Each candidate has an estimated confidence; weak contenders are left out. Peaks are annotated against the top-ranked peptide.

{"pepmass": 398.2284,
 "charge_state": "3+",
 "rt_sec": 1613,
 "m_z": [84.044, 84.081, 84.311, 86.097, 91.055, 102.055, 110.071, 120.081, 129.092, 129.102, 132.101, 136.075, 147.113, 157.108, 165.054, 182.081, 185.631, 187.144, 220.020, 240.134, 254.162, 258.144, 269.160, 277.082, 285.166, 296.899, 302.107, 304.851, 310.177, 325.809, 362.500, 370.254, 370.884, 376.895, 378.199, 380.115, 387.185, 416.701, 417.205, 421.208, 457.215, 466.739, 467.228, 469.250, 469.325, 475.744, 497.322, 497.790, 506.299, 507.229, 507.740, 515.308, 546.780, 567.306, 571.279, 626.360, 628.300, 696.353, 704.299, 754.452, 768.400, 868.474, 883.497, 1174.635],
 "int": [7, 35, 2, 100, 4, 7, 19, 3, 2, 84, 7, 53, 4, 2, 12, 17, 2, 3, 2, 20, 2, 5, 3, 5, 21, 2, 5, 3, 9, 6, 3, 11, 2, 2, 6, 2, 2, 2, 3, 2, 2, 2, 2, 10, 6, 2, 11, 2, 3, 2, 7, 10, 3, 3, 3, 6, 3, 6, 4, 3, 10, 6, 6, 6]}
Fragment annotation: 182.081 y1 | 310.177 y2 | 567.306 y4 | 696.353 y5 | 285.166 b2 | 497.322 b4 | 626.360 b5 | 754.452 b6 | 883.497 b7 | 506.299 b8++ | 421.208 y3-H2O | 497.790 b8-NH3++ | 370.254 a3 | 469.325 a4 | 240.134 internal-EK-H2O | 258.144 internal-EK | 387.185 internal-EKE | 84.044 imm E-H2O | 84.081 imm K-NH3 | 86.097 imm L/I | 102.055 imm E | 136.075 imm Y
Candidate sequences:
* RQLVEKEKY (secure)
Modifications: none; Formula: C53H89N15O16; Calculated monoisotopic mass: 1191.6612 Da; Precursor error: +1.8 ppm; Explained intensity: 56%; Bonds covered: 6 of 8; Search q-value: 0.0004; Protein's organism: Homo sapiens; Measured neutral mass: 1191.663 Da; Residues whose order the peaks leave open: R1-Q2, L3-V4

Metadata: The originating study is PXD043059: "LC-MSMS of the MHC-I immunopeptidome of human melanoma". Taxon: Homo sapiens. The experiment did not involve protease digestion of the sample. Instrument for these spectra: orbitrap.